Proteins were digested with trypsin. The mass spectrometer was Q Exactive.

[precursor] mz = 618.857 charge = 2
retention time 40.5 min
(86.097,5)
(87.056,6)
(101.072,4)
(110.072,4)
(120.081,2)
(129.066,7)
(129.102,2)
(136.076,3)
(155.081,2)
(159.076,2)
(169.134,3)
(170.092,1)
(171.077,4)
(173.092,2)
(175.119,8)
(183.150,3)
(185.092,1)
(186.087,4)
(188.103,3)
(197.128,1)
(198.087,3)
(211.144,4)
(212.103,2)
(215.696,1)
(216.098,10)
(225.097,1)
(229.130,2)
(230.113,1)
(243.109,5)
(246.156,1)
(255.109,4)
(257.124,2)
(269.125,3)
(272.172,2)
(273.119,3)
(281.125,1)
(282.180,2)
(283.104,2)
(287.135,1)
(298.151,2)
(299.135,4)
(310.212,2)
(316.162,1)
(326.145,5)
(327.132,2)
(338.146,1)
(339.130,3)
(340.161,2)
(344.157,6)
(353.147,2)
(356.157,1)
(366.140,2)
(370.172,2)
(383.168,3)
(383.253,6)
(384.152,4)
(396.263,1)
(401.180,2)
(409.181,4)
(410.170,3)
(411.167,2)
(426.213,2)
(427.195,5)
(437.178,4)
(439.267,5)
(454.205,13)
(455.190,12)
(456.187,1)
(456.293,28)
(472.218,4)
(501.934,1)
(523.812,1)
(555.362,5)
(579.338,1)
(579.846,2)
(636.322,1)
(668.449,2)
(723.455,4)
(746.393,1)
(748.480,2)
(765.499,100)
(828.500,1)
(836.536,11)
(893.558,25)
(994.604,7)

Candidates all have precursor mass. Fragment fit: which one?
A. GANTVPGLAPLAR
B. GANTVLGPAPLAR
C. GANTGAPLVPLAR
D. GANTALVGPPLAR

Answer C: GANTGAPLVPLAR. Number of matched b and y ions: 8 for A, 8 for B, 15 for C and 8 for D.

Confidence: almost certain, 99%
Fragment matches:
mz,ion
765.50,y7
456.29,y4
893.56,y9
454.21,b6-H2O
455.19,b6-NH3
836.54,y8
216.10,int. NT
175.12,y1
129.07,b2
994.60,y10
87.06,Imm-N
383.25,y7 2+
344.16,b4
555.36,y5
439.27,y4-NH3
243.11,b3
86.10,Imm-L/I
326.15,b4-H2O
384.15,b5-NH3
211.14,int. PL
255.11,int. NTG-H2O
186.09,int. AN
101.07,a2
472.22,b6
198.09,int. NT-H2O
383.17,b5-H2O
273.12,int. NTG
183.15,int. PL-CO
269.13,int. ANT-H2O
188.10,int. NT-CO
169.13,int. VP-CO
668.45,y6
401.18,b5
748.48,y7-NH3
310.21,int. PLV
212.10,int. TGA-H2O
282.18,int. APL
327.13,b4-NH3
229.13,y2-NH3
159.08,int. TG
197.13,int. VP
316.16,a4
287.14,int. ANT
230.11,int. TGA
246.16,y2
225.10,b3-H2O